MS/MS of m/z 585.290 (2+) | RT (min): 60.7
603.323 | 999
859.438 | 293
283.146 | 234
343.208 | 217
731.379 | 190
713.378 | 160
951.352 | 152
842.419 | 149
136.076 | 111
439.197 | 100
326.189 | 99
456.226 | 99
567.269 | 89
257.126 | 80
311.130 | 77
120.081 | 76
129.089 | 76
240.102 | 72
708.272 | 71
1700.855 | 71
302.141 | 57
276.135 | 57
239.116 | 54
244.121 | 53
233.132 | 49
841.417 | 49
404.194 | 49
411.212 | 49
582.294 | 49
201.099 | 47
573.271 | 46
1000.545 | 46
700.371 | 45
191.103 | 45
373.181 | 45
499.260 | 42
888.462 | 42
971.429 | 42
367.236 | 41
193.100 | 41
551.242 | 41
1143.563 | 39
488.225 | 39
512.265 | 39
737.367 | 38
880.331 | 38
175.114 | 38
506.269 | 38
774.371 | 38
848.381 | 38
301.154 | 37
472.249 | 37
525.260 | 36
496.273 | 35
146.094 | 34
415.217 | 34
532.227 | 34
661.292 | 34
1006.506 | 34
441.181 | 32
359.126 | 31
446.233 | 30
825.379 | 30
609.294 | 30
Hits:
1. YFQQPYPAR [firm]
Theoretical neutral mass: 1168.5665 Da
Matched intensity: 48%
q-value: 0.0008
Neutral mass: 1168.565 Da
Residues whose order the peaks leave open: P7-R9
Annotation: 343.208 y3, 506.269 y4, 603.323 y5, 731.379 y6, 859.438 y7, 1006.506 y8, 439.197 b3, 842.419 y7-17, 283.146 a2, 276.135 int FQ, 120.081 immonium F, 136.076 immonium Y

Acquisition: Conditions of this sample: organism: marine sediment microbial community; material: marine sediment proteome. Enzyme: trypsin. Tandem mass spectra were obtained on TripleTOF 5600.